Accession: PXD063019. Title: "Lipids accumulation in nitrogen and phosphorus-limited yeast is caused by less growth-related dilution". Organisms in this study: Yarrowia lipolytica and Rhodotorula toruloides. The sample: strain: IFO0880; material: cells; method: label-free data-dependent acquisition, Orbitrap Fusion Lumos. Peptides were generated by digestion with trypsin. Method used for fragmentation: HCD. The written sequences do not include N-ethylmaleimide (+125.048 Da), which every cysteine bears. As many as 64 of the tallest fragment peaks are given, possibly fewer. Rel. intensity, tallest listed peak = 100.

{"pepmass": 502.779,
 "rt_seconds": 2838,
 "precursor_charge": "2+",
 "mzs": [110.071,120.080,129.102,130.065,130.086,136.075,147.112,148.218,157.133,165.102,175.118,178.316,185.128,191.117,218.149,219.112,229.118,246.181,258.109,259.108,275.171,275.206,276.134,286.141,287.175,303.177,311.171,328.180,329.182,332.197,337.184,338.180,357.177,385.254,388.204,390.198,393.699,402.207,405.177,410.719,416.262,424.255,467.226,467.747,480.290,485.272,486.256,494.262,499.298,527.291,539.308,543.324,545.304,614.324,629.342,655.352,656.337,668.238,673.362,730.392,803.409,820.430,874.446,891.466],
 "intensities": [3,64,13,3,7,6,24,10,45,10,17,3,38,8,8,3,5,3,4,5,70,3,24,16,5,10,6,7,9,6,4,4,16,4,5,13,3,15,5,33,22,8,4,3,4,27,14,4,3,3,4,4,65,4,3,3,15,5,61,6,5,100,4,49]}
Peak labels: y1+ +R (175.118) | y2+ +Q (303.177) | y3+ +L (416.262) | y4+ +E (545.304) | y5+ +Q (673.362) | y5++ (337.184) | y6+ +F (820.430) | y6++ (410.719) | y7+ +A (891.466) | b2+ +LA (185.128) | b3+ +F (332.197) | y4-H2O+ (527.291) | y5-H2O+ (655.352) | y5-NH3+ (656.337) | y5-H2O++ (328.180) | y6-NH3+ (803.409) | y6-NH3++ (402.207) | y7-NH3+ (874.446) | a2+ (157.133) | precursor-NH3++ (494.262) | internal-AF-CO (191.117) | internal-AF (219.112) | internal-QE (258.109) | internal-FQ (276.134) | internal-FQE (405.177) | immonium F (120.080)
Proposed sequence: LAFQELQR
Probability: 99%
PTMs: none | Intensity explained: 64% | Backbone bonds with an ion: 7 of 7 | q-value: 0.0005 | Observed mass: 1003.543 Da | Order not shown by the fragments: none